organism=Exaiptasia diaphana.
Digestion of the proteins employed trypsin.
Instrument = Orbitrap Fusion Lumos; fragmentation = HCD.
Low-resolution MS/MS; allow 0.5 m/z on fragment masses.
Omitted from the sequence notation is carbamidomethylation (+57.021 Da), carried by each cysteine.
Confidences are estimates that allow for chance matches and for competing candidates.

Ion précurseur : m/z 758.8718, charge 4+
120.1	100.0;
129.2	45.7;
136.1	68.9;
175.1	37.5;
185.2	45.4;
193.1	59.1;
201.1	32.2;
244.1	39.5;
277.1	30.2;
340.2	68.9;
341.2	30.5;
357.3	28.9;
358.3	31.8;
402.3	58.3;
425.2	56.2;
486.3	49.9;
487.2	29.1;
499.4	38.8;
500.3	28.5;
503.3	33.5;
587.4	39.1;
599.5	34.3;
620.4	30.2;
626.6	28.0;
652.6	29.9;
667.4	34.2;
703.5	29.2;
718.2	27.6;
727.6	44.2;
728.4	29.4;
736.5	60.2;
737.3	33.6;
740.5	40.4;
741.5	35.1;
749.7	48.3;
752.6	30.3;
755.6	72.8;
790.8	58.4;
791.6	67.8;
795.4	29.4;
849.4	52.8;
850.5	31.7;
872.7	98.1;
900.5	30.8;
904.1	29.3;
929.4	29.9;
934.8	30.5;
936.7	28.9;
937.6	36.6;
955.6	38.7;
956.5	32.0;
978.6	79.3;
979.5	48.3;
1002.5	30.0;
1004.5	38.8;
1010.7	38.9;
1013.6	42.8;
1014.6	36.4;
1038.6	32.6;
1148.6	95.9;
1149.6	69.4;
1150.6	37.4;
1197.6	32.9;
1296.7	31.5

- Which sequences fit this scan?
    SGNVEKLDGIFEYAEENVQDKTFFPR 99%

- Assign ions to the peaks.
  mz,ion
175.1,y1
667.4,y5
795.4,y6
1038.6,y8
626.6,y10++
790.8,y13++
872.7,y14++
936.7,y15++
1010.7,y16++
358.3,b4
900.5,b9
1013.6,b10
718.2,b13-H2O++ or b13-NH3++
120.1,immonium F
136.1,immonium Y

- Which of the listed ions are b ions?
  b4, b9 and b10.